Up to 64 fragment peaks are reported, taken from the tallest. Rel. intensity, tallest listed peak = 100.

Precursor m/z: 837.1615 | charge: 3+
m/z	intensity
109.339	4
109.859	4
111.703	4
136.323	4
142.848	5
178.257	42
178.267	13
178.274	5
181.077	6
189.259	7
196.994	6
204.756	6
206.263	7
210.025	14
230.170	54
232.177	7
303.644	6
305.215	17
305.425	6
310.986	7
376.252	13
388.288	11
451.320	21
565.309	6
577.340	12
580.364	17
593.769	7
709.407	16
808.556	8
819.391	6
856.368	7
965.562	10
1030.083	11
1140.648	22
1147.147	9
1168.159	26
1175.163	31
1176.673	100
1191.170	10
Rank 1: [+304.2071]-AK[+304.2071]SEENTK[+304.2071]EEK[+304.2071] [99%]
Theoretical neutral mass: 2508.4542 Da
Explained intensity: 22%
Protein's organism: Mus musculus
Measured neutral mass: 2508.463 Da
Residues the ladder does not order: S3-E5, N6-K8
Fragment ions:
305.22	intact tag
376.25	b1
451.32	y1
577.34	b5++
580.36	y2
709.41	y3
808.56	b2
965.56	b9++
1030.08	b10++

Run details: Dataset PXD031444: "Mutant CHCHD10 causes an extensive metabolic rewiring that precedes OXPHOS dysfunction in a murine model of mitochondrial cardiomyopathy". The sample was obtained from Mus musculus. Sample conditions: material: heart. Proteolysis was carried out with trypsin. Measured on Orbitrap Fusion Lumos (HCD).